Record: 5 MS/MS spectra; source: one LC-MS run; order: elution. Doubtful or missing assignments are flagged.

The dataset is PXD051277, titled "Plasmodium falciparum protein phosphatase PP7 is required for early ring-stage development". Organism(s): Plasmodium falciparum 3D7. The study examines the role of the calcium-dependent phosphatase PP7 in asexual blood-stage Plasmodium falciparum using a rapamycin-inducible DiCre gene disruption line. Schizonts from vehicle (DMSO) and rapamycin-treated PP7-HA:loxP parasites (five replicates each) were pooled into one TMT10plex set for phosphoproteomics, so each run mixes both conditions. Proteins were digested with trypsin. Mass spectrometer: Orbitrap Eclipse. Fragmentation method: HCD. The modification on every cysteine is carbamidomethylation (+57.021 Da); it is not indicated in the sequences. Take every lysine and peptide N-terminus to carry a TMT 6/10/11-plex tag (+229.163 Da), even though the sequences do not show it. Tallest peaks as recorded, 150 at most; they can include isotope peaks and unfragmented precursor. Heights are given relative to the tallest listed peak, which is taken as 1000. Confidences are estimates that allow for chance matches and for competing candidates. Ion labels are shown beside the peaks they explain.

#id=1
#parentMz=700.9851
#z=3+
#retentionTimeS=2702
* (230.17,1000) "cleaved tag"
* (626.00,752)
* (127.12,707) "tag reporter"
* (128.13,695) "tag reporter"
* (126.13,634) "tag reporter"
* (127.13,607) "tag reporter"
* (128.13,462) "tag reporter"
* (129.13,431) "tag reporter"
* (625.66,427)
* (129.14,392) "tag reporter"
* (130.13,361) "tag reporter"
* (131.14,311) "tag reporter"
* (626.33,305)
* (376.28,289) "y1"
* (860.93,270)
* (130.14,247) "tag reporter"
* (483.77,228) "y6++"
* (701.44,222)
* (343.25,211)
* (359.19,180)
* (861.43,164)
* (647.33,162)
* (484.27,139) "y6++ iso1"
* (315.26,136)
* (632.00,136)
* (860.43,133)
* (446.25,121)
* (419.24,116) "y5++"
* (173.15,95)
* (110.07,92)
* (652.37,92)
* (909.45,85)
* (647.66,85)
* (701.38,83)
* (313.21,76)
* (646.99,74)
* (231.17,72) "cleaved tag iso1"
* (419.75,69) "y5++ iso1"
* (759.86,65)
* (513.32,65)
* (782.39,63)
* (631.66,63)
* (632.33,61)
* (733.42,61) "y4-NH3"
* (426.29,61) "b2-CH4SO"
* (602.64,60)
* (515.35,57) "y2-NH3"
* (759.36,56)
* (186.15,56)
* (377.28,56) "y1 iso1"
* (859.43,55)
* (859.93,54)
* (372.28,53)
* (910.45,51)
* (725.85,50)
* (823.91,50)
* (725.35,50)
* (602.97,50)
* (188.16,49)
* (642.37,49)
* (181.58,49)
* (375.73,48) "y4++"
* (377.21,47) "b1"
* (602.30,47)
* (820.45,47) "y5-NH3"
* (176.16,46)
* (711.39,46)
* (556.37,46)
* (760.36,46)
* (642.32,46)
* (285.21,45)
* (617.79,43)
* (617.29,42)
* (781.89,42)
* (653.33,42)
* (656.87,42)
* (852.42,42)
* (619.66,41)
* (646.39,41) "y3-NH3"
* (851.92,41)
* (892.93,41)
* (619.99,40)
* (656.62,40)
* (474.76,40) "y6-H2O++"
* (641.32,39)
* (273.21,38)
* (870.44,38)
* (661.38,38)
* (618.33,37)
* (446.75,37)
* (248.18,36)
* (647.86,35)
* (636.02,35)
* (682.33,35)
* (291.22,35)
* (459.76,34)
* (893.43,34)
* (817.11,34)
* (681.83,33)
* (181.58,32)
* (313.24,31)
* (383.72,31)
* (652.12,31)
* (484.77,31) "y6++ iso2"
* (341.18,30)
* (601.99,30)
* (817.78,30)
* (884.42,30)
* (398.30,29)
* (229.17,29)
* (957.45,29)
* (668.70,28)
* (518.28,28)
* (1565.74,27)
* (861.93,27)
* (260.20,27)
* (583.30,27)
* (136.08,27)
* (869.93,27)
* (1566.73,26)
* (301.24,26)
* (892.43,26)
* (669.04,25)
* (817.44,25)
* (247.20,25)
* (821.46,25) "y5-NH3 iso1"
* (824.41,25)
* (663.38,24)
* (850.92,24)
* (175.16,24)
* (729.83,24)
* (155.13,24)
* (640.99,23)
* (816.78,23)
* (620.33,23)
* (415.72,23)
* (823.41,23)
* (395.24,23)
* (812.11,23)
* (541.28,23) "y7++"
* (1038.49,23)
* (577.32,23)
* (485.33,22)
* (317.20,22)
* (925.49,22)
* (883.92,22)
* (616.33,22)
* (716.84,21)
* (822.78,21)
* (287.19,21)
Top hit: M[Oxidation]LS[Phospho]ESM[Oxidation]DESSMRK
Confidence: possible
Close rivals: M[Oxidation]LSES[Phospho]M[Oxidation]DESSMRK - possible
Measured neutral mass: 2099.933 Da

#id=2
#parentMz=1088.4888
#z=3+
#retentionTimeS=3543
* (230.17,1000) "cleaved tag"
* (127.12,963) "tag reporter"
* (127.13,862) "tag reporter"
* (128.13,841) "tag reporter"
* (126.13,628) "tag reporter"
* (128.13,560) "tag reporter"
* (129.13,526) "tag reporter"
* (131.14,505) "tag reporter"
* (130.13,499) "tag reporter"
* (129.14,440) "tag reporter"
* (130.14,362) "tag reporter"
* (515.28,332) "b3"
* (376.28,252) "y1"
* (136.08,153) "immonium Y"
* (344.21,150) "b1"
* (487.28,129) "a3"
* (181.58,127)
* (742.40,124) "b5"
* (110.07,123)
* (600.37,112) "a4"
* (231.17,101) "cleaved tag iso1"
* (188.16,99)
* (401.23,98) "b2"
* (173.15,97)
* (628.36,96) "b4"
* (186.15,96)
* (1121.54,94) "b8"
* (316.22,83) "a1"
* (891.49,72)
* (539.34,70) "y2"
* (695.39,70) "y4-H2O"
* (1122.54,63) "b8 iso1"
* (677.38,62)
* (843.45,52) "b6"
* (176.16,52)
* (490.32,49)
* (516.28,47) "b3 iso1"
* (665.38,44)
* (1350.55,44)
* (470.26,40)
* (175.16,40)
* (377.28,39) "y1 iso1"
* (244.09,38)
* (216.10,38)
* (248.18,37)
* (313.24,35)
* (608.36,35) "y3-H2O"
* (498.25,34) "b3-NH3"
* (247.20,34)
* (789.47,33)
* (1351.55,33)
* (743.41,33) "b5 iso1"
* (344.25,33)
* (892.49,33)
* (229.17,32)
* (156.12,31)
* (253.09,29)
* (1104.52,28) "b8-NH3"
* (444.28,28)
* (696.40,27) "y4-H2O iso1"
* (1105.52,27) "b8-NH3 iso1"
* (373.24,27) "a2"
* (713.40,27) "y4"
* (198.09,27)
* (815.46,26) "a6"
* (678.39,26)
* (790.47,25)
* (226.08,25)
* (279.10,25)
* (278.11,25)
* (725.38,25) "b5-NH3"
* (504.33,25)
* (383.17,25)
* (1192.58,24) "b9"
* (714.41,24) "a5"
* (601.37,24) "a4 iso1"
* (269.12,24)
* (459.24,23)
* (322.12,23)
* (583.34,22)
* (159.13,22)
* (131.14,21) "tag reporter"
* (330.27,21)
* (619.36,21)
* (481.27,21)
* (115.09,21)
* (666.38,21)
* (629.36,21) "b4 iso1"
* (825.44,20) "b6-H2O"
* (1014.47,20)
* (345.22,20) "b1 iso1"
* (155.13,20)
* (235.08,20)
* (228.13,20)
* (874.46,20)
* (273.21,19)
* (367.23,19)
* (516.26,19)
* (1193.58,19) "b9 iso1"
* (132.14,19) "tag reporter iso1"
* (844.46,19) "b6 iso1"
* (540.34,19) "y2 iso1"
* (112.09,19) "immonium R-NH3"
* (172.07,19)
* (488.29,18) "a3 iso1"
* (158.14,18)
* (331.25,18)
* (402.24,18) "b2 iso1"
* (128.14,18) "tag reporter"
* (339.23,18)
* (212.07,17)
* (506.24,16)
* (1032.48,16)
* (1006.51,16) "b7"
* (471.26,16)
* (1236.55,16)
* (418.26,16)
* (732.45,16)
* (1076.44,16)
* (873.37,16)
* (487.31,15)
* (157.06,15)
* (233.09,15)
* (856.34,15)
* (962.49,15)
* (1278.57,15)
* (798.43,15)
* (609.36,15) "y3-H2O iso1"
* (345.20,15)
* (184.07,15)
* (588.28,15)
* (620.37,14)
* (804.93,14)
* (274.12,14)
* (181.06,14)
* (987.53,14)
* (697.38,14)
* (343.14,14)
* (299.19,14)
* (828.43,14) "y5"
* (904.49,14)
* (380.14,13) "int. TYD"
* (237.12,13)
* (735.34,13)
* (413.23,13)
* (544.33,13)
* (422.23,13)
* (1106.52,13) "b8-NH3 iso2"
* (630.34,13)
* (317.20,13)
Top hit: NGNINTYDAY[Phospho]NERENTQEDSSYK
Confidence: unlikely
Close rivals: NGNINTYDAYNERENTQEDSS[Phospho]YK - unlikely; NGNINTYDAYNERENT[Phospho]QEDSSYK - unlikely; NGNINTYDAYNERENTQEDS[Phospho]SYK - unlikely
Measured neutral mass: 3262.445 Da

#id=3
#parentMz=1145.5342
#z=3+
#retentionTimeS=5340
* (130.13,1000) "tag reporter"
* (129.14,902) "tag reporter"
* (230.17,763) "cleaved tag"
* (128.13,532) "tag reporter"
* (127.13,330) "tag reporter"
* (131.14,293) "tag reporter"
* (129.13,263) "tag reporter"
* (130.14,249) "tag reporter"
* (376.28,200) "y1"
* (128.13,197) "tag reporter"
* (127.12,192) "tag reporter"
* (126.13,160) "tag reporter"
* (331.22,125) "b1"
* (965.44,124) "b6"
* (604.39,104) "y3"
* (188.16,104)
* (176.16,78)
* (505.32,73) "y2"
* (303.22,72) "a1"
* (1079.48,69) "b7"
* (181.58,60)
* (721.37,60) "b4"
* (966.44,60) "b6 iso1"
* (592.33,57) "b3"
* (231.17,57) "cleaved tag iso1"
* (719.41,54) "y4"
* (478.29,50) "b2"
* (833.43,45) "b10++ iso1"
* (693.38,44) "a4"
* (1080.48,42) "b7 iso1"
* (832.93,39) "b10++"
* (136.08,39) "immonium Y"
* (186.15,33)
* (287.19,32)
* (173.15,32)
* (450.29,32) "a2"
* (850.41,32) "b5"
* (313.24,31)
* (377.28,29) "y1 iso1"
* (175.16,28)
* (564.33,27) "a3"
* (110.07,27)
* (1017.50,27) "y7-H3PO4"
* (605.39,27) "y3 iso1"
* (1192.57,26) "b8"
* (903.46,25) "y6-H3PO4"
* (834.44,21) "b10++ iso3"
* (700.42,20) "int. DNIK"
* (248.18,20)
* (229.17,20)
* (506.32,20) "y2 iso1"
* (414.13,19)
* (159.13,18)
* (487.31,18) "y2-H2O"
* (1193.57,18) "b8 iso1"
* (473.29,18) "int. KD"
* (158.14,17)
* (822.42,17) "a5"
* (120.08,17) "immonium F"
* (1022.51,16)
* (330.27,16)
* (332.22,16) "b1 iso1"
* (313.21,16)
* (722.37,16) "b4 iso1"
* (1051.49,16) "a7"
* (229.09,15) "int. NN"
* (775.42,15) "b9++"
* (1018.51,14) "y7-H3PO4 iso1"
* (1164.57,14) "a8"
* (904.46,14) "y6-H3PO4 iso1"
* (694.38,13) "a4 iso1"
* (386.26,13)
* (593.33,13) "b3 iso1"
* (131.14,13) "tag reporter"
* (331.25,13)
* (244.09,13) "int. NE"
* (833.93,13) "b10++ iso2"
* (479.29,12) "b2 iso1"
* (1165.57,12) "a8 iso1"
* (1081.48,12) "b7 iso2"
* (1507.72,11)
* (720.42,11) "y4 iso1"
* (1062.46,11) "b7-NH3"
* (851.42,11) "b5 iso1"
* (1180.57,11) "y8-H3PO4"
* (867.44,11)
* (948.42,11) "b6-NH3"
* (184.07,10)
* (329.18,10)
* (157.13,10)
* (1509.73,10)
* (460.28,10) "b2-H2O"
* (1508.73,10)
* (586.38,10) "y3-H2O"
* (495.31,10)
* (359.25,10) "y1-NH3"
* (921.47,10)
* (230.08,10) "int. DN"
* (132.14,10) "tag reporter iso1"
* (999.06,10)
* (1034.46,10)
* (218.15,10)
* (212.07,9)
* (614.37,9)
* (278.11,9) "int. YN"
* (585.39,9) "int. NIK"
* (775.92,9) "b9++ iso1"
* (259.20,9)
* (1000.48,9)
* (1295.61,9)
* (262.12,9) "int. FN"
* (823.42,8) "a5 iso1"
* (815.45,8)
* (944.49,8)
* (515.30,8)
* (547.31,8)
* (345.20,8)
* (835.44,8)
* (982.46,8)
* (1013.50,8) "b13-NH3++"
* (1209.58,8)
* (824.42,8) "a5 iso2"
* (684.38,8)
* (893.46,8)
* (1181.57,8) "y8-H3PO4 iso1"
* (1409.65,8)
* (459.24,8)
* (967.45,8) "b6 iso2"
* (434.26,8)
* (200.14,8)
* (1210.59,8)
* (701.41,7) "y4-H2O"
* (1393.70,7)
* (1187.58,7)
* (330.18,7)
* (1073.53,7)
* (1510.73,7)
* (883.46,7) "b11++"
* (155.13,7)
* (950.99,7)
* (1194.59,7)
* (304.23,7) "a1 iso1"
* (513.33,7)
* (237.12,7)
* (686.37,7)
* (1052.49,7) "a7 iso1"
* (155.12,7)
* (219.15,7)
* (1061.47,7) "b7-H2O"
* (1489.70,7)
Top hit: TFNEEDNIKDTYNNYNS[Phospho]DDVEK
Confidence: possible
Close rivals: TFNEEDNIKDTY[Phospho]NNYNSDDVEK - unlikely; TFNEEDNIKDT[Phospho]YNNYNSDDVEK - unlikely; TFNEEDNIKDTYNNY[Phospho]NSDDVEK - unlikely
Measured neutral mass: 3433.581 Da

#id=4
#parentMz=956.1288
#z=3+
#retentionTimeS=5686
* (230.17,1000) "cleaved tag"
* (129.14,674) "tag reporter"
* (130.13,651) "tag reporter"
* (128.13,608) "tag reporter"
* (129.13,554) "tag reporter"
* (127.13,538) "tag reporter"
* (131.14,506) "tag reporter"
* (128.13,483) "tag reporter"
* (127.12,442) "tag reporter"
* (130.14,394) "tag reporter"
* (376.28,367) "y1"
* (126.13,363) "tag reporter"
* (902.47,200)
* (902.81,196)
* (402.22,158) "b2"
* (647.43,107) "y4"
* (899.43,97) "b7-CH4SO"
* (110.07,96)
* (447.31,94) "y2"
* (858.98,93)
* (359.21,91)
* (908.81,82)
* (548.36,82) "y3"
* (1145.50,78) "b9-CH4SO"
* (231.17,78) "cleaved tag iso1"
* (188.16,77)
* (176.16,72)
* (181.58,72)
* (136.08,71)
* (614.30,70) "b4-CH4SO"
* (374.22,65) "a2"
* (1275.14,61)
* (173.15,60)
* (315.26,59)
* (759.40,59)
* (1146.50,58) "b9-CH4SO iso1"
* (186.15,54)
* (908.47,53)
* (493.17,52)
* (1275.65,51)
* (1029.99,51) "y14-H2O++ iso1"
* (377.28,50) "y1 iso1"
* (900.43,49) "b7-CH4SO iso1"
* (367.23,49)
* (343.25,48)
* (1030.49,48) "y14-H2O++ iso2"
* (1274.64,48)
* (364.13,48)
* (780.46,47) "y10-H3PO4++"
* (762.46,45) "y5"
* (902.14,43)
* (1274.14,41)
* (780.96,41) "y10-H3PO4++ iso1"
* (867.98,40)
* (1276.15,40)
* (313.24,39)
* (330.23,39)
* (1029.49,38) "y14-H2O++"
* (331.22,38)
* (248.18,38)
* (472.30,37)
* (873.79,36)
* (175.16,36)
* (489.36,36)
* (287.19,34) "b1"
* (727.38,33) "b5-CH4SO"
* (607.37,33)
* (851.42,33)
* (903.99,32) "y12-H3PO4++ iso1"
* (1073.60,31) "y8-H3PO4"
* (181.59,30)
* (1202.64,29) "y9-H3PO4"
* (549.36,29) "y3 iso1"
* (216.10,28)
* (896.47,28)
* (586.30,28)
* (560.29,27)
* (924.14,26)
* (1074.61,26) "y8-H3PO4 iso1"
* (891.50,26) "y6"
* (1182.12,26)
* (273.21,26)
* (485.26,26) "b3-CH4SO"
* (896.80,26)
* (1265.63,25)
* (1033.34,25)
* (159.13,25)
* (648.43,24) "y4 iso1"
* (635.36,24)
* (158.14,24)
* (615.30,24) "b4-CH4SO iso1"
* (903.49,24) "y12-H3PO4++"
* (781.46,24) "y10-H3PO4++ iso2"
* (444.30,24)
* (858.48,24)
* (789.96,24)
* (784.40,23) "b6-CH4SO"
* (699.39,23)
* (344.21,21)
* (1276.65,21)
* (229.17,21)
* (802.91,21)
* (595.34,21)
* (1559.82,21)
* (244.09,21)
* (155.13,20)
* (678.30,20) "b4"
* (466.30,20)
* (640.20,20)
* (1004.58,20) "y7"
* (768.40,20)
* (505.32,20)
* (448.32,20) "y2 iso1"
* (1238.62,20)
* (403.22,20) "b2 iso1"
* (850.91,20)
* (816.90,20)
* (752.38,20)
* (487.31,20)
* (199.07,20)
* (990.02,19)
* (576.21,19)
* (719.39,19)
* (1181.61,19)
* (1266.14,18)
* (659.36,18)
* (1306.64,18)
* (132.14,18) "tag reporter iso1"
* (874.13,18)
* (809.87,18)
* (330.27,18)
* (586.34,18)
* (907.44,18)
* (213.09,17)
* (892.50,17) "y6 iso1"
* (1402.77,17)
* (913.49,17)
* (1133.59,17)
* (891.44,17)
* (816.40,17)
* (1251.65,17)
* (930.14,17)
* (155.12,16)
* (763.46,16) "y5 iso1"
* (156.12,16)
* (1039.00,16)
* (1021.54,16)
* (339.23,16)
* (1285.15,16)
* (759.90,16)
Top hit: GDM[Oxidation]ELGDMDKES[Phospho]LEDVTAK
Confidence: confident
Modifications: oxidation on M3 and phosphorylation on S12 | Explained intensity: 70% | Measured neutral mass: 2865.365 Da

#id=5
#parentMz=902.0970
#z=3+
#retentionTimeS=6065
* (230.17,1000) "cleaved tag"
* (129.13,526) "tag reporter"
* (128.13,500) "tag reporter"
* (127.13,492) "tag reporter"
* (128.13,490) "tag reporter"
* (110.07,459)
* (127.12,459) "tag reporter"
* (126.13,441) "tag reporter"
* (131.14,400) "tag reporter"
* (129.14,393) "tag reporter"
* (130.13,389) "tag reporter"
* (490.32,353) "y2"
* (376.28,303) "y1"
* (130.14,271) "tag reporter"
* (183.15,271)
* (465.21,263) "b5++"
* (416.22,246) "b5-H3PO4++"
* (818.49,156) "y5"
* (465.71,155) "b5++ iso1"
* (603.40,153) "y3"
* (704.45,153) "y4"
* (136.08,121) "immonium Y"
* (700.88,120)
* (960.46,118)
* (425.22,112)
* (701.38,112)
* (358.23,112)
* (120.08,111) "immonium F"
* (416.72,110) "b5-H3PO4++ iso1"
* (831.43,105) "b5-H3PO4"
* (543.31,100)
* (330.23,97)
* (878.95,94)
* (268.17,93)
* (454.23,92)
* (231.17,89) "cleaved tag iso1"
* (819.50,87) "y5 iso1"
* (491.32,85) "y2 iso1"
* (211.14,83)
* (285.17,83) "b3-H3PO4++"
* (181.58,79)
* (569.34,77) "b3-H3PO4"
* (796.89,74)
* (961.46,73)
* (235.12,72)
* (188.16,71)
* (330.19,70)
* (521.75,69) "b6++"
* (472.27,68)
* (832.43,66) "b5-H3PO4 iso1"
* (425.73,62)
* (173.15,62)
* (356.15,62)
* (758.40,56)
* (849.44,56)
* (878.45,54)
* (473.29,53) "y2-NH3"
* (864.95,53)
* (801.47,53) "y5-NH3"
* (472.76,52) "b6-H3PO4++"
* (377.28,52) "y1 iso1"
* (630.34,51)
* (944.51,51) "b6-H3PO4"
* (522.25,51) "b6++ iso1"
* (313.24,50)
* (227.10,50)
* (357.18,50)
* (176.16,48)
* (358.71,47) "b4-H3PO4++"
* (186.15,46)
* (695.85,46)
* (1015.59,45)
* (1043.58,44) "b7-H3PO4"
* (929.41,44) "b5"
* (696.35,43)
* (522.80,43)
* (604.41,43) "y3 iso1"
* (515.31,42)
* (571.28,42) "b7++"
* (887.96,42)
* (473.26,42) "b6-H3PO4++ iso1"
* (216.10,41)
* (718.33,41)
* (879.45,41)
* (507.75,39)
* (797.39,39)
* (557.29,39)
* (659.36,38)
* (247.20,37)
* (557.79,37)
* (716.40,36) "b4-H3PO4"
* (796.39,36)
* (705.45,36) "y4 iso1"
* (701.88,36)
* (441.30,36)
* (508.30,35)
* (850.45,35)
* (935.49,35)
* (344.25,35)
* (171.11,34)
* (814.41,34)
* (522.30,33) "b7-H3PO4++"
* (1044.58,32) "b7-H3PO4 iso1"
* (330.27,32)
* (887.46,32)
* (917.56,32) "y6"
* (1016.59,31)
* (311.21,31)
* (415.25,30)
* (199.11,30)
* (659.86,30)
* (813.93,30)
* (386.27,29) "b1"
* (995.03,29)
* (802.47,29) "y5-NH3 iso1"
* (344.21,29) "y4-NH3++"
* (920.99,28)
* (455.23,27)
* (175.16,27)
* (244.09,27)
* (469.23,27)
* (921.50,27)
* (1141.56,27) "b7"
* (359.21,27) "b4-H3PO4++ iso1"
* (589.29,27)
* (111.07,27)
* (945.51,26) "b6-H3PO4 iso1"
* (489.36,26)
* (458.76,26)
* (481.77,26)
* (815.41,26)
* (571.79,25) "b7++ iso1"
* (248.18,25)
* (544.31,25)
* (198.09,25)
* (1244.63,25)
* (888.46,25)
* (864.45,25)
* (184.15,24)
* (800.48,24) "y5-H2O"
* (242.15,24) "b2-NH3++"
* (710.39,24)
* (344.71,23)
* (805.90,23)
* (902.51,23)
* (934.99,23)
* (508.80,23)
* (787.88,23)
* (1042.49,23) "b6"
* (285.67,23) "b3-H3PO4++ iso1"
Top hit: RNS[Phospho]FDLVYS[Phospho]DSNVNTINK
Confidence: possible
Close rivals: RNS[Phospho]FDLVYSDS[Phospho]NVNTINK - possible; RNS[Phospho]FDLVY[Phospho]SDSNVNTINK - unlikely
Measured neutral mass: 2703.269 Da